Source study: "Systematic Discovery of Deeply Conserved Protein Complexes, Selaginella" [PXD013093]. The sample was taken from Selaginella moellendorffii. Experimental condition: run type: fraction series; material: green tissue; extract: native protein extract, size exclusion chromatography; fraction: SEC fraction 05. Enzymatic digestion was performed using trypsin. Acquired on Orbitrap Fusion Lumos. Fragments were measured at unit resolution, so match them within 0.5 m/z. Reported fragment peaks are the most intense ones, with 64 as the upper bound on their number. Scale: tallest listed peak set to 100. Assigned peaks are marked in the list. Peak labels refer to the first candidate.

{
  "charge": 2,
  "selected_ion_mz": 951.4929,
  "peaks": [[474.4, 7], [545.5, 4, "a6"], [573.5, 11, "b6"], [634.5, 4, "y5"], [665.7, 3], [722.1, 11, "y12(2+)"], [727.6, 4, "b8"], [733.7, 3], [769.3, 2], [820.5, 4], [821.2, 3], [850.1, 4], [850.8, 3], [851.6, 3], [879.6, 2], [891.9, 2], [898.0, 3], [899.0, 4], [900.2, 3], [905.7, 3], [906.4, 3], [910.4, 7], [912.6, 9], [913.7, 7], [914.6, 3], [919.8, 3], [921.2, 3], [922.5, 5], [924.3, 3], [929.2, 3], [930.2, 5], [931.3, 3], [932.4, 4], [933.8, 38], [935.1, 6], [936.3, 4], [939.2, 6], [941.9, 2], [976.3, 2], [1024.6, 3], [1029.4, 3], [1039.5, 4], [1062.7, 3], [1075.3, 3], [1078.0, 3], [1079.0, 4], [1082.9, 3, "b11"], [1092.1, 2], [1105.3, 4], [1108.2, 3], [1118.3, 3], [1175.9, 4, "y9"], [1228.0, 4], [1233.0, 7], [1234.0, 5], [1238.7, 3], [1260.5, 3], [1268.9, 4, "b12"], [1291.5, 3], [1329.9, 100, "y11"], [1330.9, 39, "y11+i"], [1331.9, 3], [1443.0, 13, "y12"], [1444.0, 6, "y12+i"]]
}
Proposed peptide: VGGFVLPGPEEWPNLYK (good)
Elemental formula: C92H132N20O24 | Calculated mass: 1900.9723 Da | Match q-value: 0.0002 | Order not fixed by the main ion series: V1-V5, P7-G8, P9-E11, P13-K17